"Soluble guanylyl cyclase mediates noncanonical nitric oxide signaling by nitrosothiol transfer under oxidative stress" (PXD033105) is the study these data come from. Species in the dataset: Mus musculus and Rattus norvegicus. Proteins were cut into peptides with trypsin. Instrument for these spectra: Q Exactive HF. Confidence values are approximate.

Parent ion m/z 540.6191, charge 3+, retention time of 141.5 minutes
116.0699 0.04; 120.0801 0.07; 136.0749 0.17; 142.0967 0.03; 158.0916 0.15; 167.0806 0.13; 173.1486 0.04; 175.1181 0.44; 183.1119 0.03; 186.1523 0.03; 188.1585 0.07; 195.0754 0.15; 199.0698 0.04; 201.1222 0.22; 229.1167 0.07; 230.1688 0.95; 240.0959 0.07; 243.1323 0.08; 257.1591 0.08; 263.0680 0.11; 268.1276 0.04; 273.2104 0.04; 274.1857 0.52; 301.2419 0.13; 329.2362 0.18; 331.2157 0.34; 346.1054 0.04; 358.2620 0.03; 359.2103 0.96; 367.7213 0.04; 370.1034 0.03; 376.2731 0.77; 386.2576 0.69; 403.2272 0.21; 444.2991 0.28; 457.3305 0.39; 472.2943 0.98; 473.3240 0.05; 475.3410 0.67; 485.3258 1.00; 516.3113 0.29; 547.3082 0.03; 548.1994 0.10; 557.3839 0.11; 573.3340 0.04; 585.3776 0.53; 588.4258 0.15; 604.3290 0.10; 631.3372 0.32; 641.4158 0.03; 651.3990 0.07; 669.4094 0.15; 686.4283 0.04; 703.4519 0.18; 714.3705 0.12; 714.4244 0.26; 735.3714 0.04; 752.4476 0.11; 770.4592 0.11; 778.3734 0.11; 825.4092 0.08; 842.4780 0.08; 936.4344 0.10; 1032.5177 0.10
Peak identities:
158.0916  y(1)-NH3
175.1181  y(1)
201.1222  internal DL-CO
229.1167  internal DL
230.1688  intact tag
243.1323  internal LE
257.1591  y(2)-NH3
263.0680  internal M[Oxidation]D
274.1857  y(2)
331.2157  a(1)
359.2103  b(1)
403.2272  y(3)
444.2991  a(2)
472.2943  b(2)
516.3113  y(4)
557.3839  a(3)
585.3776  b(3)
631.3372  y(5)
686.4283  a(4)
714.3705  y(6)-CH4SO
714.4244  b(4)
778.3734  y(6)
842.4780  b(5)
Peptide call: [TMT6plex]-ELLEQM[Oxidation]DLEVR, confident, 99%
Mods: a TMT 6/10/11-plex tag on the N-terminus and oxidation on M6 | Theoretical neutral mass: 1618.8439 Da | Precursor mass error: -5.2 ppm | Share of listed intensity explained: 53% | Backbone bonds with an ion: 10 of 10 | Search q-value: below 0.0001 | Order taken from the database: none